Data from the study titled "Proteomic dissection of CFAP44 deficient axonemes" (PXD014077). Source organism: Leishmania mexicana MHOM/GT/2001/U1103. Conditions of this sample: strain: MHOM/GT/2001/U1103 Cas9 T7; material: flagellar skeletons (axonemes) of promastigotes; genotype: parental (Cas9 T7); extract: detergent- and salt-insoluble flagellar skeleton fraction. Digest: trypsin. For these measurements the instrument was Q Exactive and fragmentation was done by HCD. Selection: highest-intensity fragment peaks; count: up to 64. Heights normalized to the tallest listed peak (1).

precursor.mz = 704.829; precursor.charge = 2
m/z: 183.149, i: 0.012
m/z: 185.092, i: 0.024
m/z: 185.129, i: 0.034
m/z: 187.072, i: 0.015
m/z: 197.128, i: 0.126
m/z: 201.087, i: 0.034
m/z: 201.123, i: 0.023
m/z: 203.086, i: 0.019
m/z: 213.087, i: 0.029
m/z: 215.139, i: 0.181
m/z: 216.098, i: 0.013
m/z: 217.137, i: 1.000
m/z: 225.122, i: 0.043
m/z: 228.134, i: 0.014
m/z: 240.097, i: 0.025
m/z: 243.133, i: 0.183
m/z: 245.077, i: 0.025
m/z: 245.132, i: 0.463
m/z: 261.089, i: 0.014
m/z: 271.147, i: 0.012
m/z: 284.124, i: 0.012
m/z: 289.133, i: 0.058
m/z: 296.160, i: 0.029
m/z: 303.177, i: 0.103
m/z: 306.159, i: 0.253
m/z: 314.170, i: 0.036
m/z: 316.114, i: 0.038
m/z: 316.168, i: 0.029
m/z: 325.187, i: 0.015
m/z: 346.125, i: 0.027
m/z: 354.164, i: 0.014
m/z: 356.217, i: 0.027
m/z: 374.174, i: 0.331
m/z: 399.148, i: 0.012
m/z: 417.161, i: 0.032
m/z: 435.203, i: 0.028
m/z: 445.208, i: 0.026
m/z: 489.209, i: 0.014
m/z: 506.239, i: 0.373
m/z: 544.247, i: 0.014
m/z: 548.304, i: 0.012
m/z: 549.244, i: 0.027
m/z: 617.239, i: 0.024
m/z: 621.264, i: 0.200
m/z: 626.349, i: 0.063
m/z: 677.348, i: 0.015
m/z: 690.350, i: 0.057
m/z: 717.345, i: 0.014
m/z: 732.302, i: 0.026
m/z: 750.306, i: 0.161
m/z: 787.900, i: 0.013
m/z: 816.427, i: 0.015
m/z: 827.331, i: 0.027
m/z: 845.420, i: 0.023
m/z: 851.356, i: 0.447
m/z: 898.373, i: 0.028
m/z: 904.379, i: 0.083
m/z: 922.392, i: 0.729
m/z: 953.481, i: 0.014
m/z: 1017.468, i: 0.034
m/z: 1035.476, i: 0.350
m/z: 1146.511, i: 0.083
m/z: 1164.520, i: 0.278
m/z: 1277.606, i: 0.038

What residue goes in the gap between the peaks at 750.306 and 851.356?
Difference 101.050, in line with threonine (T) (residue mass 101.048).

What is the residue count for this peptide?
It contains 12 residues.

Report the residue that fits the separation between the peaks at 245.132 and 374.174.
The match is glutamate (E): gap 129.042, residue mass 129.043.

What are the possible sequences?
* MLEIATEDAEMR 0.99

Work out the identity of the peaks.
217.137 a2; 922.392 y8; 245.132 b2; 851.356 y7; 506.239 y4; 1035.476 y9; 374.174 b3; 1164.520 y10; 306.159 y2; 621.264 y5; 243.133 int. LE; 215.139 int. LE-CO; 750.306 y6; 1146.511 y10-H2O; 904.379 y8-H2O; 289.133 y2-NH3; 225.122 int. LE-H2O; 316.114 int. EDA; 1277.606 y11; 314.170 int. EIA; 201.087 int. AE; 1017.468 y9-H2O; 185.129 int. IA; 417.161 int. ATED; 296.160 int. EIA-H2O; 435.203 y3; 346.125 int. TED; 356.217 int. LEI; 732.302 y6-H2O; 245.077 int. ED; 187.072 int. DA; 489.209 y4-NH3; 261.089 int. EM

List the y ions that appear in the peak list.
y2, y3, y4, y5, y6, y7, y8, y9, y10 and y11.

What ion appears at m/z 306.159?
Identity of m/z 306.159: y2 - the last 2 residues (MR), charge 1+.

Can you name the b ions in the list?
b2 and b3.